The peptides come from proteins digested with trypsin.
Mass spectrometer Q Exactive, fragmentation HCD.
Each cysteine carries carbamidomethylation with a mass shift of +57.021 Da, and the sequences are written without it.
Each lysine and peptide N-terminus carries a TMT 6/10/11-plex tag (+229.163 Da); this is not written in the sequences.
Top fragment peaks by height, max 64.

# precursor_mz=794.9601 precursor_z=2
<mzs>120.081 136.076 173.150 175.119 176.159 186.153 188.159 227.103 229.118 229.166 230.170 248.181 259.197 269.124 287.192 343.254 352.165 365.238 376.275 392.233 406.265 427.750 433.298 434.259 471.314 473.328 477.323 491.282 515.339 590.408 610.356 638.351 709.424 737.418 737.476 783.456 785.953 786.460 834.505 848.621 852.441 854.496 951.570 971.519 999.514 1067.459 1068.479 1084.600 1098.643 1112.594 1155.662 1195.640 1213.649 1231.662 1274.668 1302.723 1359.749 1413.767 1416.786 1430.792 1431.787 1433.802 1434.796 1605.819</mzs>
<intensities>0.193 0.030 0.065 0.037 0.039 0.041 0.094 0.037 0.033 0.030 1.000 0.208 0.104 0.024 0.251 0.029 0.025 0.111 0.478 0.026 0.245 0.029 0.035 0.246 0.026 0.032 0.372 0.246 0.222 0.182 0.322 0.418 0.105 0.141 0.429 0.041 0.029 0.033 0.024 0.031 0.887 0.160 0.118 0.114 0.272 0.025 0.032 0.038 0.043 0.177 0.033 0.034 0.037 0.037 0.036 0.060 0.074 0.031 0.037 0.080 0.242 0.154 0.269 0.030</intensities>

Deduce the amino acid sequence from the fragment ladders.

A precursor at m/z 794.9601 with charge 2+ means a neutral mass of 1587.906 Da.

y fragments, read from the C-terminus, starting with one water and one proton (19.018):
y1 376.275: +357.257 = K(+229.16)
y2 477.323: +101.048 = T
y3 590.408: +113.085 = L/I
y4 737.476: +147.068 = F
y6 951.570: +214.094 = perhaps D + V (order unknown)
y7 1098.643: +147.073 = F
y8 1155.662: +57.019 = G
y9 1302.723: +147.061 = F
Taking the last y ion from MH+ leaves 286.19 = G with the terminal +229.16

b ions: N-terminus first, starting mass one proton (1.007):
b1 287.192: +286.185 = G with the terminal +229.16
b2 434.259: +147.067 = F
b3 491.282: +57.023 = G
b4 638.351: +147.069 = F
b5 737.418: +99.067 = V
b6 852.441: +115.023 = D
b7 999.514: +147.073 = F
b8 1112.594: +113.080 = L/I
b9 1213.649: +101.055 = T
Gap between the last b ion and the whole peptide (MH+, less water): 357.25 = K(+229.16)

The assignment is GFGFVDFLTK, and calculation gives its mass as 1587.907 Da. These steps cannot tell L from I.

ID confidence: near certain
Peak identities: 376.275 -> y1; 477.323 -> y2; 590.408 -> y3; 737.476 -> y4; 951.570 -> y6; 1098.643 -> y7; 1155.662 -> y8; 1302.723 -> y9; 287.192 -> b1; 434.259 -> b2; 491.282 -> b3; 638.351 -> b4; 737.418 -> b5; 852.441 -> b6; 999.514 -> b7; 1112.594 -> b8; 1213.649 -> b9; 1195.640 -> b9-H2O; 259.197 -> a1; 406.265 -> a2; 610.356 -> a4; 709.424 -> a5; 971.519 -> a7; 1084.600 -> a8; 785.953 -> precursor-H2O^2+; 352.165 -> FGF internal; 120.081 -> imm(F); 230.170 -> cleaved tag; 786.460 -> precursor-H2O^2+ isotope